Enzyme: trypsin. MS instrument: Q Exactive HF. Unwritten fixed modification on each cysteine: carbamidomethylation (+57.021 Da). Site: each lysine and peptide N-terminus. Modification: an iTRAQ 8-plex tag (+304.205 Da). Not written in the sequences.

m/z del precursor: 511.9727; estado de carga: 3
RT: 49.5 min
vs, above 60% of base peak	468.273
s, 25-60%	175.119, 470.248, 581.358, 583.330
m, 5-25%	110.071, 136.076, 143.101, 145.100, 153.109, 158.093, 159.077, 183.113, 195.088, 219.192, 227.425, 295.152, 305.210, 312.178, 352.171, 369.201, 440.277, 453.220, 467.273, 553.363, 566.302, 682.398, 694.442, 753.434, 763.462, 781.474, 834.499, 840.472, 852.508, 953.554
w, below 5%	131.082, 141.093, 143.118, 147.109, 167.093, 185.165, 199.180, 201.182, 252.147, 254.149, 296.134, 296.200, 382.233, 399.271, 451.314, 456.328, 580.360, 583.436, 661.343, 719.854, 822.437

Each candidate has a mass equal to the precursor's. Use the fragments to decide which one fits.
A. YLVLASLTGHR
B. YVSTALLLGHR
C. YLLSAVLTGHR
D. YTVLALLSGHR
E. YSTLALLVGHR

C

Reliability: high, 99%
Ions assigned: 110.07: imm(H) | 131.08: int SA-CO | 136.08: imm(Y) | 158.09: y1-NH3 | 159.08: int SA | 167.09: int GH-CO | 175.12: y1 | 195.09: int GH | 295.15: y2-NH3 | 296.13: int TGH | 305.21: tag ion | 312.18: y2 | 352.17: y3-NH3 | 369.20: y3 | 440.28: a1 | 453.22: y4-NH3 | 468.27: b1 | 470.25: y4 | 553.36: a2 | 566.30: y5-NH3 | 581.36: b2 | 583.33: y5 | 682.40: y6 | 694.44: b3 | 753.43: y7 | 763.46: b4-H2O | 781.47: b4 | 834.50: b5-H2O | 840.47: y8 | 852.51: b5 | 953.55: y9